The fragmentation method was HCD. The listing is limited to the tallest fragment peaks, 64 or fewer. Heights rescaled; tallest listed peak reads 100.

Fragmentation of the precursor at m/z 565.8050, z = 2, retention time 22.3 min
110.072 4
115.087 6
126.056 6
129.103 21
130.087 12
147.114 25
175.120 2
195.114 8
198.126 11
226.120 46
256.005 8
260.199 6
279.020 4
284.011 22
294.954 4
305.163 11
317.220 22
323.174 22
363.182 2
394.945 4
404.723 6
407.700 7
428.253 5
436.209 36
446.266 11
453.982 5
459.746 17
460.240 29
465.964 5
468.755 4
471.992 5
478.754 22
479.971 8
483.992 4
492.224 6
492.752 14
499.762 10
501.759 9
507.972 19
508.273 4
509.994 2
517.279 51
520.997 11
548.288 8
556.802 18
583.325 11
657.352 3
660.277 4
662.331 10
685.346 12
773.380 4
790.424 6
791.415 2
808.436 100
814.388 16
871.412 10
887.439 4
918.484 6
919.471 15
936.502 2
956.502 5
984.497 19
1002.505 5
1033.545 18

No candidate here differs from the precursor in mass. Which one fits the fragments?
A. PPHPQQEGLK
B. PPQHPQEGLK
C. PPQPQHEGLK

C, peptide PPQPQHEGLK. Count of matched b and y ions: 16 for A, 19 for B and 21 for C.

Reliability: near certain, 99%
Annotated peaks:
| m/z | ion |
|---|---|
| 110.072 | Imm-H |
| 129.103 | y1-H2O |
| 130.087 | y1-NH3 |
| 147.114 | y1 |
| 195.114 | b2 |
| 198.126 | int(PQ-CO) |
| 226.120 | int(PQ) |
| 260.199 | y2 |
| 305.163 | b3-H2O |
| 317.220 | y3 |
| 323.174 | b3 |
| 363.182 | int(PQH) |
| 404.723 | y7 2+ |
| 407.700 | b7 2+ |
| 428.253 | y4-H2O |
| 436.209 | b8 2+ |
| 446.266 | y4 |
| 459.746 | y8-H2O 2+ |
| 460.240 | y8-NH3 2+ |
| 468.755 | y8 2+ |
| 492.224 | int(PQHE) |
| 492.752 | b9 2+ |
| 508.273 | y9-H2O 2+ |
| 517.279 | y9 2+ |
| 548.288 | b5 |
| 556.802 | precursor-H2O 2+ |
| 583.325 | y5 |
| 657.352 | a6 |
| 662.331 | int(PQHEGL) |
| 685.346 | b6 |
| 790.424 | y7-H2O |
| 791.415 | y7-NH3 |
| 808.436 | y7 |
| 814.388 | b7 |
| 871.412 | b8 |
| 918.484 | y8-H2O |
| 919.471 | y8-NH3 |
| 936.502 | y8 |
| 956.502 | a9 |
| 984.497 | b9 |
| 1033.545 | y9 |